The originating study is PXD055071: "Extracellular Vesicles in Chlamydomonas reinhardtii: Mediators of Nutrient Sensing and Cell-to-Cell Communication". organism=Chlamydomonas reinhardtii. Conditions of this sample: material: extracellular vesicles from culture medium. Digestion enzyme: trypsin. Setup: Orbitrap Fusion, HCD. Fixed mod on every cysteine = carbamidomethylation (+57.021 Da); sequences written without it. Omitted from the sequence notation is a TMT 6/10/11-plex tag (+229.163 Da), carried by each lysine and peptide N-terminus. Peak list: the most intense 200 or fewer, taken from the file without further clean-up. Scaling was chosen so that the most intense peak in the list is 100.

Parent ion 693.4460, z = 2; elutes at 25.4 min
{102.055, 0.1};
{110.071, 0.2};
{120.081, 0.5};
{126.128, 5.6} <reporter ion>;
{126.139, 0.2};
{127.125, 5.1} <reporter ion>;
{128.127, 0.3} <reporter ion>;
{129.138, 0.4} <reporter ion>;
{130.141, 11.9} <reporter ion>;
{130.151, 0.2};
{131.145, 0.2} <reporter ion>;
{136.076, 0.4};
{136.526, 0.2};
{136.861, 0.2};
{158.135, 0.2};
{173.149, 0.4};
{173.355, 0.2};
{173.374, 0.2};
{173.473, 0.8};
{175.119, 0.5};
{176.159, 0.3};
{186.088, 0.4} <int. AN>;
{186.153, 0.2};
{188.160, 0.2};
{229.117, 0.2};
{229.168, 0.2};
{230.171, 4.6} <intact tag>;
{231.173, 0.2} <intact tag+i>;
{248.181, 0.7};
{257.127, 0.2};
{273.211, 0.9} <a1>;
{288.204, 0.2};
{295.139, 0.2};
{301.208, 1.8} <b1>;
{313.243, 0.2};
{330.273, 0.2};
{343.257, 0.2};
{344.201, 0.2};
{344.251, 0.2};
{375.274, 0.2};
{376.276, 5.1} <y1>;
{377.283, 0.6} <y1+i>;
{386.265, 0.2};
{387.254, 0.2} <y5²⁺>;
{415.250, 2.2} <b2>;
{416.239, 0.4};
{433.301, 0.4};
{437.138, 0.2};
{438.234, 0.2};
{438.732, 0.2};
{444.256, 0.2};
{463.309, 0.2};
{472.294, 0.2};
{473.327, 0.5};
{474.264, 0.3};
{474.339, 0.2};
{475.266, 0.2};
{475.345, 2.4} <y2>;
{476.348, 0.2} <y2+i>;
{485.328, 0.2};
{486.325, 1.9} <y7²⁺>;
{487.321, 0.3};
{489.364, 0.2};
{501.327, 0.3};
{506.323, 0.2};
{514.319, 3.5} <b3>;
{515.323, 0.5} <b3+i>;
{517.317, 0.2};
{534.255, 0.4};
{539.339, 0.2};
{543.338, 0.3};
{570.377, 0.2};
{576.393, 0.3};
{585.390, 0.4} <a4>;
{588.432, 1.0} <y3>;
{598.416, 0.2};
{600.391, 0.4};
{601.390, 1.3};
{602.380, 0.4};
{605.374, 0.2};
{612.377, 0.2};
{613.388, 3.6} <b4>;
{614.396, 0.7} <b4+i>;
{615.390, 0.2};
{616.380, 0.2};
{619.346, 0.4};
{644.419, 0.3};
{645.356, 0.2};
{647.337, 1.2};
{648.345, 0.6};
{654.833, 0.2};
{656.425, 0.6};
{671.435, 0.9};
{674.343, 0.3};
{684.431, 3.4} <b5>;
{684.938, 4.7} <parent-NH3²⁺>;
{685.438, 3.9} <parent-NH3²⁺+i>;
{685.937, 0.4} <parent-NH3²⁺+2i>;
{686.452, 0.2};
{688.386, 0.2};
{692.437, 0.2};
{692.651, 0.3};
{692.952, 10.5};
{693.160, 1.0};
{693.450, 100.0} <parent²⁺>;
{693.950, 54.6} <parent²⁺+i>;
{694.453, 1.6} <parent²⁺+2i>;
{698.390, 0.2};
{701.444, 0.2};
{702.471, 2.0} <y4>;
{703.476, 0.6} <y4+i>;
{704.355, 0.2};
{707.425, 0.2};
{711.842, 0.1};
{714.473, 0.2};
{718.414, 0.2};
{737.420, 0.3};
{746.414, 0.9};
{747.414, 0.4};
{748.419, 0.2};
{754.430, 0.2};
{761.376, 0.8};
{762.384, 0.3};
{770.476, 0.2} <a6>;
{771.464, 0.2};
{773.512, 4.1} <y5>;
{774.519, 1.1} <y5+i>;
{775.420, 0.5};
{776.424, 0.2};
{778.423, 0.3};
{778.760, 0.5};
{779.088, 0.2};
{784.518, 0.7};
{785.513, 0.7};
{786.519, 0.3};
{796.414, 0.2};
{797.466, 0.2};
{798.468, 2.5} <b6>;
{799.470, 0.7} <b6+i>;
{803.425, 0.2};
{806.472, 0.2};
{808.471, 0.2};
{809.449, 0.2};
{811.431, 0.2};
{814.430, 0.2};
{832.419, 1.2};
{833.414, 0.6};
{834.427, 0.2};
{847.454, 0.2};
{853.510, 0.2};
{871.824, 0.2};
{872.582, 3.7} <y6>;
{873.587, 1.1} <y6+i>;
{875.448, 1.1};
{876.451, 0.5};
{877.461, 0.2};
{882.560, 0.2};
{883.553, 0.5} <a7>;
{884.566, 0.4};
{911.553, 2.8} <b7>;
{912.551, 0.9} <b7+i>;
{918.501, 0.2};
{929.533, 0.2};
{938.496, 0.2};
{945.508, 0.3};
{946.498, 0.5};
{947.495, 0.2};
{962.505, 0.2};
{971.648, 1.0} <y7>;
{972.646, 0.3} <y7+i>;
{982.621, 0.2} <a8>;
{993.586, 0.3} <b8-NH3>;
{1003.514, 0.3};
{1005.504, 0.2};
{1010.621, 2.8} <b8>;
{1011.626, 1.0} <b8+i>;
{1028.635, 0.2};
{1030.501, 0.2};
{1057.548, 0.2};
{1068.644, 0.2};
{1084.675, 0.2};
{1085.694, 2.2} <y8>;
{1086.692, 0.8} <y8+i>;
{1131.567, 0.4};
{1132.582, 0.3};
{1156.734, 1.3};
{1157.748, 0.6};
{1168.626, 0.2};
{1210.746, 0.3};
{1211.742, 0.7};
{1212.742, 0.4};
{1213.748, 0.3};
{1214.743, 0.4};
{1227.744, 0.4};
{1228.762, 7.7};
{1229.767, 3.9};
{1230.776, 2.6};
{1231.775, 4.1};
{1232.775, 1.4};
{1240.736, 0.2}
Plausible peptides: {"ANVVANLVK": "high"}
Mods: only the fixed ones | Elemental formula: C57[13C]8H114N14[15N]2O16 | Monoisotopic mass: 1384.8808 Da | Share of listed intensity explained: 77% | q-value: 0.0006 | Protein match: ACT domain-containing protein (CHLRE_01g055453v5, A0A2K3E8D8) | Precursor neutral mass: 1384.877 Da | Order taken from the database: none